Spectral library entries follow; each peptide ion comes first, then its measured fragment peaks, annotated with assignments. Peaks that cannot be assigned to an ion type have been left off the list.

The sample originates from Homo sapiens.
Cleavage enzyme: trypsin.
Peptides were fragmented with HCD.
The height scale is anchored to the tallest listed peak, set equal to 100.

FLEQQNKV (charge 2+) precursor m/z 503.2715
118.086 2 y1
120.081 100 F immonium
229.155 1 y2-NH3
233.165 46 a2
240.098 8 internal-EQ-H2O
243.109 3 internal-QN
243.144 5 internal-NK
246.182 5 y2
257.125 2 internal-QQ
258.110 3 internal-EQ
261.160 11 b2
360.226 6 y3
386.167 2 internal-EQQ
470.272 2 y4-H2O
471.255 5 y4-NH3
488.284 3 y4
500.260 7 b4-H2O
599.318 6 y5-NH3
616.349 2 y5
628.314 1 b5-H2O
646.321 2 b5
727.373 6 y6-H2O
728.360 6 y6-NH3
745.384 14 y6
841.444 2 y7-NH3
858.474 5 y7
How sure: confident, 99%

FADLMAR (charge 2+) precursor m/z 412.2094
120.081 100 F immonium
175.119 13 y1
191.118 21 a2
219.113 4 b2
229.128 3 y2-NH3
377.193 4 y3
490.283 19 y4
605.306 25 y5
676.340 17 y6
How sure: confident, 99%